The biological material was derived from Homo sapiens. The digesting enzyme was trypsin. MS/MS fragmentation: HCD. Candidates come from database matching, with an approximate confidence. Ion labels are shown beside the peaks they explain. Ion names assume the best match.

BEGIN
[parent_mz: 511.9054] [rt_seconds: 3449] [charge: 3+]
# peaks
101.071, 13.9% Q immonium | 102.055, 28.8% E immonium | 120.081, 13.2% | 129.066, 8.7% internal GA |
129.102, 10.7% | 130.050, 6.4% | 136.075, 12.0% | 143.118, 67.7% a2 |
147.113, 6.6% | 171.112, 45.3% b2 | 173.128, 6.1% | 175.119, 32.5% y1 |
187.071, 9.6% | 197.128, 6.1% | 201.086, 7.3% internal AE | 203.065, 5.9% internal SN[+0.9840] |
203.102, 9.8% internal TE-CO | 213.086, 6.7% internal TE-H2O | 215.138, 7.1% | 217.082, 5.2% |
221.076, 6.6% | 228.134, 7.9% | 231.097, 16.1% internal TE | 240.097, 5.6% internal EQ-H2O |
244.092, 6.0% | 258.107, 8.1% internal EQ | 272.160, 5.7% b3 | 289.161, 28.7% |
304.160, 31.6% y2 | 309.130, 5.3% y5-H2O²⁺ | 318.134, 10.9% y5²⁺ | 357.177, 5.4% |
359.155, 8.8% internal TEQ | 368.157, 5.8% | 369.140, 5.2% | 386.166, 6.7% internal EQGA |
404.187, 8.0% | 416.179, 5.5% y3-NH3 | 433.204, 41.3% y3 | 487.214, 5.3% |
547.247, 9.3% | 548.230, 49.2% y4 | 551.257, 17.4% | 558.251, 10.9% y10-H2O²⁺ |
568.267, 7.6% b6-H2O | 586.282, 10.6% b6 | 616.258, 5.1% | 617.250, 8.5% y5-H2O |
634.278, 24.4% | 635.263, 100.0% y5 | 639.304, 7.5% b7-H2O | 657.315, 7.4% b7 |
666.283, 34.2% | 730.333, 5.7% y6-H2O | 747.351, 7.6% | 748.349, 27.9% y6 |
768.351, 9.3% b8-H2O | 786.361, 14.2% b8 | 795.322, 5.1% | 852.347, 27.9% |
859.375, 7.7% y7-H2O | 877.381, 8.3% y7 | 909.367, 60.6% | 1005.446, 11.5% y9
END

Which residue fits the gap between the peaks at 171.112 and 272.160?
The interval measures 101.048 and matches threonine (T), residue mass 101.048.

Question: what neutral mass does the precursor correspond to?
A neutral mass of 1532.694 Da follows from (m/z − 1.00728) × 3.

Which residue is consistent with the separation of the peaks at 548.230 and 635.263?
The gap equals 87.033 and corresponds to serine (S), which has a residue mass of 87.032.

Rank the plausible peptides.
AVTEQGAELSN[+0.9840]EER
Confidence: almost certain

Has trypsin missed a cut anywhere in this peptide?
No missed sites.

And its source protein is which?
14-3-3 protein theta (YWHAQ, P27348), residues 28 to 41.

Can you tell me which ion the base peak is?
Assignment for m/z 635.263: y5, i.e. the last 5 residues (SNEER), charge 1+.

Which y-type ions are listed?
y1, y2, y3, y4, y5, y6, y7 and y9.